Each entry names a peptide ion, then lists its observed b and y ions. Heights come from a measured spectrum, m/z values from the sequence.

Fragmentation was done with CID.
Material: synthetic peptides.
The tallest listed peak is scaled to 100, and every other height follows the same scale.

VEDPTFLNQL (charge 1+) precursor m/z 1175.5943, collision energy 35
344.145	2	b3
374.203	2	y3
441.198	1	b4
487.287	3	y4
542.246	3	b5
634.356	14	y5
689.314	29	b6
735.404	2	y6
802.398	81	b7
832.456	60	y7
916.441	47	b8
947.483	37	y8
1044.500	100	b9
1076.526	1	y9

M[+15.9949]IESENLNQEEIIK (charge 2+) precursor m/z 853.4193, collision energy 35
260.197	6	y2
261.127	7	b2
373.281	13	y3
390.169	32	b3
437.237	1	y7(2+)
477.201	8	b4
502.324	20	y4
606.244	12	b5
615.322	2	y10(2+)
631.366	30	y5
658.838	5	y11(2+)
720.287	21	b6
759.425	23	y6
779.902	3	y13(2+)
833.371	42	b7
873.468	100	y7
947.414	11	b8
986.552	36	y8
1075.472	14	b9
1100.595	70	y9
1204.515	13	b10
1229.637	26	y10
1316.669	73	y11
1333.558	19	b11
1445.712	49	y12
1446.642	49	b12
1559.726	25	b13

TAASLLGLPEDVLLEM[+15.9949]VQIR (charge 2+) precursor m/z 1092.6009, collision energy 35
331.161	1	b4
416.262	3	y3
444.245	2	b5
515.330	3	y4
557.329	3	b6
614.351	3	b7
616.339	1	y10(2+)
662.365	13	y5
727.435	18	b8
729.387	2	y12(2+)
785.929	2	y13(2+)
791.408	16	y6
814.440	2	y14(2+)
824.488	2	b9
870.982	4	y15(2+)
904.492	14	y7
927.524	4	y16(2+)
953.530	6	b10
1006.558	4	y18(2+)
1017.576	16	y8
1068.557	6	b11
1116.645	3	y9
1167.626	6	b12
1231.672	5	y10
1280.710	6	b13
1360.714	1	y11
1393.794	9	b14
1457.767	100	y12
1522.836	3	b15
1570.851	7	y13
1627.872	20	y14
1669.872	3	b16
1740.956	5	y15
1768.940	1	b17
1854.041	1	y16
1896.999	1	b18
1941.073	1	y17

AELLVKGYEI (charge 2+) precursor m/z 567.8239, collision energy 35
201.087	27	b2
261.145	11	y2
314.171	43	b3
356.224	1	b7(2+)
411.242	1	y7(2+)
424.208	6	y3
427.255	42	b4
437.755	2	b8(2+)
467.784	29	y8(2+)
481.229	18	y4
502.277	40	b9(2+)
526.324	54	b5
532.305	3	y9(2+)
609.324	62	y5
654.419	14	b6
708.393	100	y6
711.440	3	b7
821.477	63	y7
874.503	50	b8
934.561	68	y8
1003.546	72	b9

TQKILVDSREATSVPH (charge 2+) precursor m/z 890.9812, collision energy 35
253.130	7	y2
352.198	2	y3
358.208	1	b3
439.230	1	y4
443.256	1	b8(2+)
471.293	6	b4
492.249	1	y9(2+)
540.278	3	y5
584.377	3	b5
611.315	3	y6
621.346	1	b11(2+)
655.839	1	y12(2+)
683.445	3	b6
712.381	1	y13(2+)
715.386	4	b13(2+)
740.357	3	y7
764.920	20	b14(2+)
776.428	7	y14(2+)
798.472	11	b7
813.446	7	b15(2+)
896.458	1	y8
983.490	15	y9
1041.605	2	b9
1098.517	10	y10
1170.648	4	b10
1197.586	5	y11
1241.685	6	b11
1310.670	6	y12
1342.733	4	b12
1423.754	3	y13
1429.765	5	b13
1528.833	100	b14
1551.849	1	y14
1625.886	1	b15

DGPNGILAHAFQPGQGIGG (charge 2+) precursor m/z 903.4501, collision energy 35
270.108	1	b3
303.166	1	y4
384.151	1	b4
431.225	1	y5
438.222	1	b9(2+)
441.173	1	b5
473.741	1	b10(2+)
488.246	1	y6
547.275	1	b11(2+)
554.257	1	b6
570.283	1	y12(2+)
585.299	69	y7
611.304	1	b12(2+)
659.831	1	b13(2+)
667.341	1	b7
683.367	1	y14(2+)
688.341	1	b14(2+)
713.358	7	y8
738.378	1	b8
752.371	9	b15(2+)
768.900	1	y16(2+)
780.881	12	b16(2+)
817.426	2	y17(2+)
837.423	42	b17(2+)
845.937	2	y18(2+)
860.426	1	y9
865.934	12	b18(2+)
875.437	4	b9
931.463	1	y10
946.474	2	b10
1068.522	2	y11
1093.542	15	b11
1139.559	3	y12
1221.601	100	b12
1252.643	3	y13
1318.654	1	b13
1365.727	1	y14
1375.675	1	b14
1422.749	1	y15
1503.734	2	b15
1536.792	1	y16
1560.755	1	b16
1633.844	1	y17

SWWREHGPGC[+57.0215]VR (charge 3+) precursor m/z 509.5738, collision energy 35
175.119	2	y1
217.613	1	y3(2+)
246.123	16	y4(2+)
274.119	15	b2
274.187	15	y2
294.650	13	y5(2+)
308.653	1	b4(2+)
323.160	13	y6(2+)
373.174	1	b5(2+)
391.690	6	y7(2+)
434.218	4	y3
441.704	29	b6(2+)
456.211	12	y8(2+)
460.198	1	b3
470.215	33	b7(2+)
491.239	22	y4
518.741	1	b8(2+)
534.262	10	y9(2+)
547.252	2	b9(2+)
588.292	41	y5
616.299	3	b4
627.267	100	b10(2+)
627.301	100	y10(2+)
645.314	45	y6
676.801	5	b11(2+)
720.341	4	y11(2+)
745.342	5	b5
782.373	1	y7
882.401	14	b6
911.415	1	y8
939.422	6	b7

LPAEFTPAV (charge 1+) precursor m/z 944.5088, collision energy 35
282.181	1	b3
286.176	5	y3
387.224	8	y4
411.224	9	b4
534.292	2	y5
558.292	18	b5
659.340	100	b6
663.335	2	y6
734.372	1	y7
756.393	3	b7
827.430	30	b8
831.425	5	y8